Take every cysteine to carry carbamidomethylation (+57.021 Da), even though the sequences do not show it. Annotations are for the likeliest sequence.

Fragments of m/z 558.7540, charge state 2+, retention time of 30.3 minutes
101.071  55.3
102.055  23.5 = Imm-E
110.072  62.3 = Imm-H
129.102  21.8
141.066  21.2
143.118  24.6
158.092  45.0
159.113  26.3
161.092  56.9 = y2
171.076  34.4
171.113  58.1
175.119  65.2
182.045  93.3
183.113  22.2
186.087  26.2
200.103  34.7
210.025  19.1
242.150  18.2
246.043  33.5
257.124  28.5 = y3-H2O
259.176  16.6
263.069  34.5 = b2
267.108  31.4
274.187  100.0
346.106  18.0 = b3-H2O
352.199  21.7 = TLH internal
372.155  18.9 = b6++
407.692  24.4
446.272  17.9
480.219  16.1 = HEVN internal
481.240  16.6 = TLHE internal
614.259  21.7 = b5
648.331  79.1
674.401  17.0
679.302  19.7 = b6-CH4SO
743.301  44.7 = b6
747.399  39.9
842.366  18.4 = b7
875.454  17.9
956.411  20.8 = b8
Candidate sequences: {"DM[Oxidation]TLHEVNAA": "99%"}
Chemical formula: C45H73N13O18S
Share of listed intensity explained: 31%
Backbone bonds with an ion: 5 of 9
From protein: Cell division protein FtsZ (ftsZ, O85785)
Organism: Synechococcus elongatus
Specificity: one end was not made by the enzyme

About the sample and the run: Organism of origin: Synechococcus elongatus PCC 7942 = FACHB-805. Conditions of this sample: strain: PCC 7942; material: isolated thylakoid membranes; genotype: wild type; medium: BG11; treatment: growth light (40 µmol photons m-2 s-1); time: 14 days. The digest was prepared with trypsin. Acquisition instrument: Q Exactive.